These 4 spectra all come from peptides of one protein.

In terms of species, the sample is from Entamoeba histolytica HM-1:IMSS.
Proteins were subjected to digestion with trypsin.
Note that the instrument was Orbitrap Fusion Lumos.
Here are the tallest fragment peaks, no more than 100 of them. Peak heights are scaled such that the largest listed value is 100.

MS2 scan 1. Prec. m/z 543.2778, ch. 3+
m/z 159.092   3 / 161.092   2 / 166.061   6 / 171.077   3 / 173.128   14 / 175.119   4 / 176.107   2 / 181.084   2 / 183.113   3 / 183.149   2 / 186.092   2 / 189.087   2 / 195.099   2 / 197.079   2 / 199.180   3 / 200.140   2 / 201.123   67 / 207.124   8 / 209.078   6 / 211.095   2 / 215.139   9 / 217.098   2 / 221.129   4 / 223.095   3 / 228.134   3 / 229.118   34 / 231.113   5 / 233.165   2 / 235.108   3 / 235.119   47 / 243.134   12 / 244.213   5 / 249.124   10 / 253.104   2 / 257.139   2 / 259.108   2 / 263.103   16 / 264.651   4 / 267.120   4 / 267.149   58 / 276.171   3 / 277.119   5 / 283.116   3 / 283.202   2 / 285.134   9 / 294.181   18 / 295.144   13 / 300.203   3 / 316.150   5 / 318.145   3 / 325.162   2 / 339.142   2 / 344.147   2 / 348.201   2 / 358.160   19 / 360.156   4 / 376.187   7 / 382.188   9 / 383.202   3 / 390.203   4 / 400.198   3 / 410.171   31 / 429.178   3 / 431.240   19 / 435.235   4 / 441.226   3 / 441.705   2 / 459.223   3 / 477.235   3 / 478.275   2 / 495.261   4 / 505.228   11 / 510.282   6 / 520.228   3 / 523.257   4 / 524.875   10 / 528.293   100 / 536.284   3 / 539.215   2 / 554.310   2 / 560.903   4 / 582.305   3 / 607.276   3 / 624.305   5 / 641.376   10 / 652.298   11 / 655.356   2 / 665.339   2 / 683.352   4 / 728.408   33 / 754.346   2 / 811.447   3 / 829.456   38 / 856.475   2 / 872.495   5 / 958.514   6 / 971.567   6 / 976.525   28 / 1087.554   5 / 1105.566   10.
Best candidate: FFDLEFTSLPHFK
Confidence: 99%
Identified fragments: 528.293 is y4+, 201.123 is internal SL, 267.149 is a2+, 235.119 is internal PH, 829.456 is y7+, 229.118 is internal DL, 728.408 is y6+, 410.171 is b3+, 976.525 is y8+, 358.160 is internal DLE, 431.240 is y3+, 294.181 is y2+, 263.103 is internal FD, 173.128 is internal SL-CO, 295.144 is b2+, 243.134 is internal LE, 652.298 is b5+, 505.228 is internal FDLE, 249.124 is internal FT, 1105.566 is y9+, 641.376 is y5+, 382.188 is internal PHF, 215.139 is internal LE-CO, 285.134 is internal HF, 207.124 is internal PH-CO, 376.187 is internal FDL, 510.282 is y4-H2O+, 958.514 is y8-H2O+, 1087.554 is y9-H2O+, 277.119 is internal EF, 231.113 is internal FT-H2O, 624.305 is a5+, 221.129 is internal FT-CO, 523.257 is b4+, 264.651 is y4++, 495.261 is a4+, 435.235 is internal SLPH, 390.203 is internal LEF, 183.113 is internal SL-H2O, 171.077 is internal TS-H2O, 276.171 is y2-H2O+, 235.108 is internal FD-CO, 811.447 is y7-H2O+, 259.108 is internal EF-H2O, 189.087 is internal TS, 348.201 is internal LPH, 161.092 is internal TS-CO, 257.139 is internal HF-CO

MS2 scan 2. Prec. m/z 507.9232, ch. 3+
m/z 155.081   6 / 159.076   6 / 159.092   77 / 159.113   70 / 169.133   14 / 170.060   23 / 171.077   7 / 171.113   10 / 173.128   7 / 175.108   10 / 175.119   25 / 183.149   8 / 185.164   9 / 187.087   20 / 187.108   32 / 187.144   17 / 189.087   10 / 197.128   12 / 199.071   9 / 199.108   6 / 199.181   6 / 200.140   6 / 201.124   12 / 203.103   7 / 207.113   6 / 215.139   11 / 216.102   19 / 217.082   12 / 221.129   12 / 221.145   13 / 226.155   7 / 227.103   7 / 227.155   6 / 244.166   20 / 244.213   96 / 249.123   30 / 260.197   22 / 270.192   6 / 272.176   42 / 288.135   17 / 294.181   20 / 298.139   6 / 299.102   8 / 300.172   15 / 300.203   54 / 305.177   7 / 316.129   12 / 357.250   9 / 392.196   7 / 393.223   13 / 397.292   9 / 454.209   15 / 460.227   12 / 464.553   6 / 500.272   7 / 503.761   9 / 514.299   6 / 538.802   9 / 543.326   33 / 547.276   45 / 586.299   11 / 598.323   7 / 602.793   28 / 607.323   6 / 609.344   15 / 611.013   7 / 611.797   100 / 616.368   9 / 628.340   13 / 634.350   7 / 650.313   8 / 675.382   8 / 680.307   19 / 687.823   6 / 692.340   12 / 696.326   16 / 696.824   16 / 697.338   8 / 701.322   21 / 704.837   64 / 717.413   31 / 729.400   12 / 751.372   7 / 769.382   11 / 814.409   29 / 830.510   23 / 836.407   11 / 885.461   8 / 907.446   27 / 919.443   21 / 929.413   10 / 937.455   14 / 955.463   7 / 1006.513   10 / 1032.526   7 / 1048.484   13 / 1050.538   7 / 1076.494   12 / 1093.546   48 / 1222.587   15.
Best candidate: IWESVARPEC(cam)FK
Confidence: 99%
Identified fragments: 611.797 is y10++, 159.092 is Imm-W, 704.837 is y11++, 1093.546 is y9+, 547.276 is y9++, 272.176 is a2+, 602.793 is y10-H2O++, 907.446 is y7+, 294.181 is y2+, 680.307 is y5+, 696.824 is y11-NH3++ isotope, 696.326 is y11-NH3++, 300.172 is b2+, 1222.587 is y10+, 454.209 is y3+, 836.407 is y6+, 1006.513 is y8+, 503.761 is y8++, 1050.538 is b9-H2O+

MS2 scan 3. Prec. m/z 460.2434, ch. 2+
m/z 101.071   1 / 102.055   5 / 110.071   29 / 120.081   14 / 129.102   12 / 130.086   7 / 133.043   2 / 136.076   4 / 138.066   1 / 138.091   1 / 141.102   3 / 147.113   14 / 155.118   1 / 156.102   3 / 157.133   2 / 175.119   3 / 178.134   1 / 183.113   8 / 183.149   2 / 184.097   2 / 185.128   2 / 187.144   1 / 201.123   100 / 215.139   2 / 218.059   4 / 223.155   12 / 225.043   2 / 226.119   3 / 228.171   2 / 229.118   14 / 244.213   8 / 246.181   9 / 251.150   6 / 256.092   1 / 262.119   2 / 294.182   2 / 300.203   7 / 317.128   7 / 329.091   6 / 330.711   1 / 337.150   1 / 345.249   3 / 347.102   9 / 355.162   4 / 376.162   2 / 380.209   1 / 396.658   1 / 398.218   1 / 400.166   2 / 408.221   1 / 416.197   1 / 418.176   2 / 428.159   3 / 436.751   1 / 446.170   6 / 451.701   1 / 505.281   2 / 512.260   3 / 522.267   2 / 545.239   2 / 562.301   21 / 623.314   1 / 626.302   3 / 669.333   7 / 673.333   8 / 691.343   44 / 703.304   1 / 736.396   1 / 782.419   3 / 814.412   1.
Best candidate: HIFNNFK
Confidence: 99%
Identified fragments: 110.071 is Imm-H, 147.113 is y1+, 120.081 is Imm-F, 129.102 is y1-H2O+, 223.155 is a2+, 130.086 is y1-NH3+, 669.333 is y5+, 251.150 is b2+, 782.419 is y6+, 626.302 is b5+, 512.260 is b4+, 294.182 is y2+, 522.267 is y4+, 376.162 is internal FNN, 408.221 is y3+, 398.218 is b3+, 380.209 is b3-H2O+
Further peaks fit a co-eluting peptide: DLEGC(cam)VVK, 2+, precursor 460.23. Ions: 229.118 is b2+, 246.181 is y2+, 345.249 is y3+, 505.281 is y4+, 562.301 is y5+, 691.343 is y6+

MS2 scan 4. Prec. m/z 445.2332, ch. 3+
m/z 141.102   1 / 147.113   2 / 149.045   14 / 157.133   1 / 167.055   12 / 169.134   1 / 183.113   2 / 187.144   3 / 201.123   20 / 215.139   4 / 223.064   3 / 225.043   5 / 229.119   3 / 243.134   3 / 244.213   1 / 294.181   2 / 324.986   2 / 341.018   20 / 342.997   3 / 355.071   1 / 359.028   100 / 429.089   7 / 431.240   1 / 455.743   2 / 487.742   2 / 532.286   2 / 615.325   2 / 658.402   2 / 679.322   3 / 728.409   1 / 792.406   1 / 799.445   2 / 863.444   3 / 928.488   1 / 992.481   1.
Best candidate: DLIEALM(ox)THFK
Confidence: 99%
Identified fragments: 201.123 is a2+, 229.119 is b2+, 863.444 is y7+, 679.322 is y5+, 799.445 is y7-CH4SO+, 294.181 is y2+, 615.325 is y5-CH4SO+, 147.113 is y1+, 487.742 is y8-H2O++, 532.286 is y4+, 992.481 is y8+, 792.406 is y6+, 431.240 is y3+, 928.488 is y8-CH4SO+, 728.409 is y6-CH4SO+

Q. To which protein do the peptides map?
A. Protein SEY1 homolog 1 (EHI_012280, C4LTM1).

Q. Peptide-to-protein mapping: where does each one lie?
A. IWESVARPECFK (280-291), FFDLEFTSLPHFK (298-310), HIFNNFK (406-412), DLIEALMTHFK (551-561).

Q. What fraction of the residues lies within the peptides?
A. The coverage comes to 43 of 959 residues, or 4%.